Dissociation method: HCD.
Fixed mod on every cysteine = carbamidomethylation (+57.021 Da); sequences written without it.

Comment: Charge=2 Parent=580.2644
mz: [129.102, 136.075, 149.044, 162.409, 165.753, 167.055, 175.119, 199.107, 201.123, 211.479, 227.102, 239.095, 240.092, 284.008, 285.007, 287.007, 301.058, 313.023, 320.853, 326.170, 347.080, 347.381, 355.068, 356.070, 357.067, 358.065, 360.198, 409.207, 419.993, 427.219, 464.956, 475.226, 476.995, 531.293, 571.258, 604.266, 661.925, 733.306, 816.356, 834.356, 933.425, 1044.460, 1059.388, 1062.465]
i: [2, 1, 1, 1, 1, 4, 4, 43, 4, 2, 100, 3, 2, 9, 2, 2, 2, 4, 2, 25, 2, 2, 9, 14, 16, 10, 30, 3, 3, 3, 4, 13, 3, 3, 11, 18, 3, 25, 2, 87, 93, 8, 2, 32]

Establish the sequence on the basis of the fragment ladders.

In neutral form, the 2+ precursor at m/z 580.2644 has a mass of 1158.514 Da.

y series, C-terminal residue first, counted from water plus a proton (19.018):
y1 175.119: +156.101 = R
y3 360.198: +185.079 = a gap that could be A + N, or G + Q
y4 475.226: +115.028 = D
y5 604.266: +129.040 = E
y6 733.306: +129.040 = E
y7 834.356: +101.050 = T
y8 933.425: +99.069 = V
y9 1062.465: +129.040 = E
From the last y ion to the intact peptide (MH+): 97.06 = P

With a proton (1.007) as the starting point, the b ladder from the N-terminus reads:
b2 227.102: +226.095 = a gap that could be E + P
b3 326.170: +99.068 = V
b4 427.219: +101.049 = T

These singly charged ions give only part of the sequence: PEVTEED<185.079>R.

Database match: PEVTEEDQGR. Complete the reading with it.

The gap of 185.079 is QG, calculated 185.080.
The whole peptide comes to 1158.515 Da, against 1158.514 measured.

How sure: 99%
Annotated peaks: y1 175.119, a2 199.107, internal VT 201.123, b2 227.102, b3 326.170, y3 360.198, b4-18 409.207, b4 427.219, y4 475.226, p-18^2 571.258, y5 604.266, y6 733.306, y7 834.356, y8 933.425, y9-18 1044.460, y9 1062.465